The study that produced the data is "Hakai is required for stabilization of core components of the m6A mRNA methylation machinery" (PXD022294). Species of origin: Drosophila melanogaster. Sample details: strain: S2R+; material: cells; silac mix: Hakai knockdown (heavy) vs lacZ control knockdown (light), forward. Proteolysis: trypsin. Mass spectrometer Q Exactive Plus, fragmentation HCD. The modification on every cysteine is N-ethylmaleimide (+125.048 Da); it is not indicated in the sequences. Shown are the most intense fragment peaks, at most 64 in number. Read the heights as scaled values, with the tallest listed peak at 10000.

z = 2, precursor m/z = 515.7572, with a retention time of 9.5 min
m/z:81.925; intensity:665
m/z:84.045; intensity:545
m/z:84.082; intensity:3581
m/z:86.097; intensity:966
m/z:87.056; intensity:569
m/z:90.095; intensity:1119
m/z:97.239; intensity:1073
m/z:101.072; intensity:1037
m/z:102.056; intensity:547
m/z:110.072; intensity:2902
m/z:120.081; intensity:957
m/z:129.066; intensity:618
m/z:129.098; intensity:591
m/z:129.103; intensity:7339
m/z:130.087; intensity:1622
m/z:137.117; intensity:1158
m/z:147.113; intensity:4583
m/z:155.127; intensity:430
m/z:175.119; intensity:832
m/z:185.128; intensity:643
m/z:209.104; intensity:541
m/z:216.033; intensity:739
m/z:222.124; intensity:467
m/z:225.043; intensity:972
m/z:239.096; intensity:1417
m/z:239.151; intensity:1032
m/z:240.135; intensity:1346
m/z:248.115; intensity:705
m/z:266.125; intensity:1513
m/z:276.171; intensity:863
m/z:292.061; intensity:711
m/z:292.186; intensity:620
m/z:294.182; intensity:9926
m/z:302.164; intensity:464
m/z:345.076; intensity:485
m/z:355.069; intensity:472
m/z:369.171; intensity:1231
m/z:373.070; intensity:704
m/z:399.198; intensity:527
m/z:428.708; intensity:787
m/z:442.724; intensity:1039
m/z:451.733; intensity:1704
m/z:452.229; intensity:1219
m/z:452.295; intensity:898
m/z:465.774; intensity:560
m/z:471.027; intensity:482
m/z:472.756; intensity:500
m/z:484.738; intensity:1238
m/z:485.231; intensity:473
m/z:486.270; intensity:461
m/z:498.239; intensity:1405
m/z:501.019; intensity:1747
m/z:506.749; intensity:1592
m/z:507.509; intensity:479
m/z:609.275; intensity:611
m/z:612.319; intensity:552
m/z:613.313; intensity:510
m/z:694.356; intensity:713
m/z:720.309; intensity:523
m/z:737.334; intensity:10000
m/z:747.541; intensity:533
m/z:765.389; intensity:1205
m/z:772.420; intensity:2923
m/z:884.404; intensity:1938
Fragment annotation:
m/z 147.11: y1+ +K
m/z 294.18: y2+ +F
m/z 694.36: y5+ +RED
m/z 765.39: y6+ +A
m/z 451.73: y7++ +H
m/z 129.07: b2+ +GA
m/z 266.13: b3+ +H
m/z 737.33: b7+
m/z 369.17: b7++
m/z 884.40: b8+ +F
m/z 129.10: y1-H2O+
m/z 130.09: y1-NH3+
m/z 276.17: y2-H2O+
m/z 442.72: y7-H2O++
m/z 248.12: b3-H2O+
m/z 720.31: b7-NH3+
m/z 101.07: a2+
m/z 506.75: p-H2O++
m/z 209.10: int. AH
m/z 84.05: E-H2O immonium
m/z 84.08: K-NH3 immonium
m/z 102.06: E immonium
m/z 110.07: H immonium
m/z 120.08: F immonium
Plausible peptides: {"GAHAREDFK": "98%"}
Modifications: none | Precursor error: +0.6 ppm | Share of listed intensity explained: 63% | Backbone bonds with an ion: 5 of 8 | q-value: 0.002 | Organism: Drosophila melanogaster | Precursor neutral mass: 1029.500 Da | Residues whose order the peaks leave open: G1-A2, R5-D7